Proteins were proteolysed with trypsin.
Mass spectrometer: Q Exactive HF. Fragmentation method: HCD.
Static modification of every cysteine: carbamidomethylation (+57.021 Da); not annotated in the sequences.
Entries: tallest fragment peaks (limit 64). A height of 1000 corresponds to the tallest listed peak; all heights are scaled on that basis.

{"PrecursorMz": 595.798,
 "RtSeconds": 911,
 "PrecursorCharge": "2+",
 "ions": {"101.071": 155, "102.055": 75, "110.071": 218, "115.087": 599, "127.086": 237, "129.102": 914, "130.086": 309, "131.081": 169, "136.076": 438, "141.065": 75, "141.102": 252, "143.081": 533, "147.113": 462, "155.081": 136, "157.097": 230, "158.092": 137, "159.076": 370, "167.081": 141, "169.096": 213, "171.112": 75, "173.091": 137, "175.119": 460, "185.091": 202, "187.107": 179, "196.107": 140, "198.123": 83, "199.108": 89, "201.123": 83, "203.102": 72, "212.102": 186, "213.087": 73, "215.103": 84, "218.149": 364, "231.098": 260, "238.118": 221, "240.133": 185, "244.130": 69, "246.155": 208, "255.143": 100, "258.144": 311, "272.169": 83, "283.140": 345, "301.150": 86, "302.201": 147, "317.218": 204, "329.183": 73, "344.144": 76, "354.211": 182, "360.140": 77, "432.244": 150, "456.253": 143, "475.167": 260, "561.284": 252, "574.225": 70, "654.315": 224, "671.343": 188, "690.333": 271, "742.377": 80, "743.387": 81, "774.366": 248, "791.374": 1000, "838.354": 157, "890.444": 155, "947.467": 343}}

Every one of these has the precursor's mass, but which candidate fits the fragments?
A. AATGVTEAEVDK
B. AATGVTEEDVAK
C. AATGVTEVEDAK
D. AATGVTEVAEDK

It is B, AATGVTEEDVAK. b and y ion matches: 9 for A, 12 for B, 10 for C and 9 for D.

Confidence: firm, 99%
Fragment matches: 791.374 y7; 129.102 y1-H2O; 115.087 a2; 143.081 b2; 147.113 y1; 218.149 y2; 283.140 b4-H2O; 947.467 y9; 258.144 internal TGV; 130.086 y1-NH3; 690.333 y6; 475.167 internal TEED; 561.284 y5; 317.218 y3; 240.133 internal TGV-H2O; 890.444 y8; 432.244 y4; 301.150 b4; 201.123 y2-NH3; 360.140 internal TEE; 344.144 internal EDV; 102.055 immonium E; 329.183 internal ATGV; 244.130 b3